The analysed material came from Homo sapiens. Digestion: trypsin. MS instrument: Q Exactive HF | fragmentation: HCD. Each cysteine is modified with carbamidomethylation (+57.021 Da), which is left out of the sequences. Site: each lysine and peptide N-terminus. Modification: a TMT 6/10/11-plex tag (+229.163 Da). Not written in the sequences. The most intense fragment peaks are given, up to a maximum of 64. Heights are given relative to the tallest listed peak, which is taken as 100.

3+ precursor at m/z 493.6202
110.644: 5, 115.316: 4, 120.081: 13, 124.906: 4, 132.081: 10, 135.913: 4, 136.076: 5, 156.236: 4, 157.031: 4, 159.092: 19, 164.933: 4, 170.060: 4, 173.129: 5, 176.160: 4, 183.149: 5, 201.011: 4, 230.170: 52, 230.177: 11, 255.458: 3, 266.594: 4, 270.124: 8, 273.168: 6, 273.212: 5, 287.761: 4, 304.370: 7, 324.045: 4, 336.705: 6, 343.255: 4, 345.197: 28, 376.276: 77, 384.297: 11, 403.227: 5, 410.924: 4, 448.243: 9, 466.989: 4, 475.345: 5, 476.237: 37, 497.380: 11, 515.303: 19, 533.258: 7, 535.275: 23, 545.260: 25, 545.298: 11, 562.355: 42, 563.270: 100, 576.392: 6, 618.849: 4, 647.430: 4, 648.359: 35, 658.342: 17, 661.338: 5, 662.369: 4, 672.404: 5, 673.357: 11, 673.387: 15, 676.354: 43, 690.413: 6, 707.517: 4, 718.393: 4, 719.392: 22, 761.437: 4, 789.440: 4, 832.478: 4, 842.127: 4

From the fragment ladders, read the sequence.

Precursor: m/z 493.6202; charge: 3+; neutral mass: 1477.839 Da.

y ions in order from the C-terminus, measured from water plus a proton (19.018):
y1 376.276: +357.258 = K(+229.16)
y2 562.355: +186.079 = W
y3 690.413: +128.058 = Q
Gap from the last y ion to MH+: 788.43 = a gap, not read here

b series | from N-terminus | start H+ (1.007):
b1 345.197: +344.190 = D with the terminal +229.16
b2 476.237: +131.040 = M
b3 563.270: +87.033 = S
b4 676.354: +113.084 = L/I
b5 789.440: +113.086 = L/I
Remainder from the last b ion to MH+ minus water: 671.40 = a gap, not read here

matched_peptide = DMSIIQWK; calculated_mass = 1477.837 Da. The masses do not tell L from I, so that choice is not read from the ladders.

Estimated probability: 99%
Peak annotations: W immonium (159.092), cleaved tag (230.170), y2-NH3²⁺ (273.168), b1 (345.197), y1 (376.276), a2 (448.243), b2 (476.237), a3 (535.275), b3-H2O (545.260), y2 (562.355), b3 (563.270), a4 (648.359), b4-H2O (658.342), y3-H2O (672.404), y3-NH3 (673.387), b4 (676.354), y3 (690.413), a5 (761.437), b5 (789.440)